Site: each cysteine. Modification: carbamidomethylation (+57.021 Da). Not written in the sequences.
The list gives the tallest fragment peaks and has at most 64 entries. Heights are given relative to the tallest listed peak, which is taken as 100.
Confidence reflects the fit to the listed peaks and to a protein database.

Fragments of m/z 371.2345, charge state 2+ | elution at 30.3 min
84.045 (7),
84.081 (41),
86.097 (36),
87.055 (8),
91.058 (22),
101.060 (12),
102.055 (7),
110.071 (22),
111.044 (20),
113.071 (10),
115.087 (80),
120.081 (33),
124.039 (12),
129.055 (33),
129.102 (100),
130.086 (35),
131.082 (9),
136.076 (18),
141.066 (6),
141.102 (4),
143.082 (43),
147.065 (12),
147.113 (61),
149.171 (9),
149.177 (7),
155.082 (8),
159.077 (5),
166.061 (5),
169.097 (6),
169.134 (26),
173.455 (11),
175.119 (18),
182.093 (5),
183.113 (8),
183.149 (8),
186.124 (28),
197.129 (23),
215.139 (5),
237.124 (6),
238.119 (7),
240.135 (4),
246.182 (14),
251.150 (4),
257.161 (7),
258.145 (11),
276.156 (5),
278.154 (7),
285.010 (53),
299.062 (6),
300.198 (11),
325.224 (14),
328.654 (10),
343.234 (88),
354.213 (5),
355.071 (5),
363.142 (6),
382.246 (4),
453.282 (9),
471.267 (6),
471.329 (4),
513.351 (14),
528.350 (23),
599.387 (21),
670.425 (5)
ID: AAAGKPVK (confidence 99%)
PTMs: none
Calculated monoisotopic mass: 740.4545 Da
Error: -0.0 ppm
Matched intensity: 51%
Cleavages seen: 7 of 7
Neutral mass: 740.454 Da
Termini: one end was not made by the enzyme
Order taken from the database: none
Marked peaks: 84.081 is K-NH3 immonium, 115.087 is a2+, 129.102 is y1-H2O+, 130.086 is y1-NH3+, 143.082 is b2+, 147.113 is y1+, 186.124 is a3+, 240.135 is b6-NH3++, 246.182 is y2+, 257.161 is internal-AGK, 300.198 is y6++, 325.224 is y3-H2O+, 343.234 is y3+, 354.213 is internal-AGKP, 382.246 is internal-GKPV, 471.329 is y4+, 528.350 is y5+, 599.387 is y6+, 670.425 is y7+

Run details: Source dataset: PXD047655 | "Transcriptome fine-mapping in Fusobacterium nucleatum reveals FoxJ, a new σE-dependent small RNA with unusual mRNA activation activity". The sample derives from Fusobacterium nucleatum subsp. nucleatum ATCC 23726. The sample: strain: ATCC 23726; material: cells; genome: NZ_CP028109.1. The digesting enzyme was trypsin. Mass spectrometer Orbitrap Fusion, fragmentation HCD.